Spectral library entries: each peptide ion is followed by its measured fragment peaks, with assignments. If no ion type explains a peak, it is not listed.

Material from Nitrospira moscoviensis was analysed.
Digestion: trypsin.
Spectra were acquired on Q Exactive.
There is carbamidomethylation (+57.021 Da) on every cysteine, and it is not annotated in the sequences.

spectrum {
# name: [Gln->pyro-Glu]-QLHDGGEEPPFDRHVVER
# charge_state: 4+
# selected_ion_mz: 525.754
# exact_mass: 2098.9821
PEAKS
{"mz": 158.093, "int": 8} <y1-NH3>
{"mz": 175.119, "int": 63} <y1>
{"mz": 197.129, "int": 17} <a2>
{"mz": 334.188, "int": 9} <a3>
{"mz": 362.182, "int": 28} <b3>
{"mz": 385.538, "int": 7} <y9 3+>
{"mz": 398.234, "int": 20} <y6 2+>
{"mz": 403.234, "int": 18} <y3>
{"mz": 417.892, "int": 13} <y10 3+>
{"mz": 477.210, "int": 26} <b4>
{"mz": 502.300, "int": 8} <y4>
{"mz": 529.287, "int": 28} <y8 2+>
{"mz": 534.231, "int": 24} <b5>
{"mz": 569.297, "int": 16} <y9-NH3 2+>
{"mz": 577.808, "int": 100} <y9 2+>
{"mz": 591.253, "int": 43} <b6>
{"mz": 617.826, "int": 9} <y10-NH3 2+>
{"mz": 626.334, "int": 44} <y10 2+>
{"mz": 639.358, "int": 13} <y5>
{"mz": 692.299, "int": 13} <a7>
{"mz": 720.296, "int": 43} <b7>
{"mz": 849.335, "int": 25} <b8>
}
Confidence: near certain, 99%

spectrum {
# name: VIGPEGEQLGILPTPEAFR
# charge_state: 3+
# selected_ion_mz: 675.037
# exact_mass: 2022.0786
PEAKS
{"mz": 143.118, "int": 7} <internal IG-CO>
{"mz": 158.092, "int": 4} <y1-NH3>
{"mz": 171.113, "int": 20} <internal IG>
{"mz": 175.119, "int": 29} <y1>
{"mz": 181.097, "int": 4} <internal PT-H2O>
{"mz": 183.150, "int": 16} <internal LP-CO>
{"mz": 185.165, "int": 15} <a2>
{"mz": 199.108, "int": 15} <internal PT>
{"mz": 211.145, "int": 18} <internal LP>
{"mz": 213.160, "int": 10} <b2>
{"mz": 227.103, "int": 9} <internal PE>
{"mz": 284.125, "int": 8} <internal GPE>
{"mz": 298.141, "int": 6} <internal PEA>
{"mz": 310.166, "int": 10} <y5 2+>
{"mz": 393.226, "int": 11} <y3>
{"mz": 445.207, "int": 4} <internal PEAF>
{"mz": 496.279, "int": 5} <b5>
{"mz": 602.300, "int": 6} <y5-NH3>
{"mz": 619.322, "int": 34} <y5>
{"mz": 720.372, "int": 5} <y6>
{"mz": 799.407, "int": 9} <y7-H2O>
{"mz": 810.401, "int": 13} <b8>
{"mz": 817.422, "int": 100} <y7>
{"mz": 930.509, "int": 8} <y8>
{"mz": 980.508, "int": 16} <b10>
{"mz": 1093.596, "int": 5} <b11>
}
Confidence: near certain, 99%

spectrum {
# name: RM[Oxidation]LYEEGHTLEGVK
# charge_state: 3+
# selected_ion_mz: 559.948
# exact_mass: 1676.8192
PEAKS
{"mz": 129.103, "int": 100} <y1-H2O>
{"mz": 130.087, "int": 71} <y1-NH3>
{"mz": 136.076, "int": 39} <immonium Y>
{"mz": 147.113, "int": 87} <y1>
{"mz": 300.156, "int": 10} <internal LEG>
{"mz": 303.204, "int": 19} <y3>
{"mz": 392.224, "int": 7} <y7 2+>
{"mz": 411.727, "int": 9} <y8-H2O 2+>
{"mz": 414.241, "int": 12} <y4-H2O>
{"mz": 420.732, "int": 7} <y8 2+>
{"mz": 432.248, "int": 11} <y4>
{"mz": 516.738, "int": 7} <b8 2+>
{"mz": 517.236, "int": 9} <b8 2+ isotope>
{"mz": 545.337, "int": 19} <y5>
{"mz": 558.257, "int": 10} <b9-H2O 2+>
{"mz": 567.257, "int": 11} <b9 2+>
{"mz": 645.340, "int": 21} <b5-CH4SO>
{"mz": 646.379, "int": 27} <y6>
{"mz": 688.320, "int": 7} <b11 2+>
{"mz": 709.329, "int": 10} <b5>
{"mz": 774.382, "int": 8} <b6-CH4SO>
{"mz": 831.405, "int": 22} <b7-CH4SO>
{"mz": 838.373, "int": 8} <b6>
{"mz": 840.465, "int": 9} <y8>
{"mz": 895.400, "int": 19} <b7>
}
Confidence: near certain, 99%

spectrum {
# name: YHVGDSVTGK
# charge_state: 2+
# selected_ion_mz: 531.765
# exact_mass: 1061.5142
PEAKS
{"mz": 74.061, "int": 9} <immonium T>
{"mz": 84.082, "int": 61} <immonium K-NH3>
{"mz": 101.108, "int": 6} <immonium K>
{"mz": 110.072, "int": 67} <immonium H>
{"mz": 129.103, "int": 67} <y1-H2O>
{"mz": 130.087, "int": 22} <y1-NH3>
{"mz": 136.076, "int": 35} <immonium Y>
{"mz": 147.113, "int": 41} <y1>
{"mz": 186.125, "int": 12} <y2-H2O>
{"mz": 187.108, "int": 5} <y2-NH3>
{"mz": 204.135, "int": 50} <y2>
{"mz": 273.135, "int": 24} <a2>
{"mz": 301.130, "int": 100} <b2>
{"mz": 305.183, "int": 44} <y3>
{"mz": 400.197, "int": 15} <b3>
{"mz": 450.233, "int": 13} <y9 2+>
{"mz": 491.283, "int": 10} <y5>
{"mz": 663.332, "int": 28} <y7>
{"mz": 762.400, "int": 30} <y8>
}
Confidence: near certain, 99%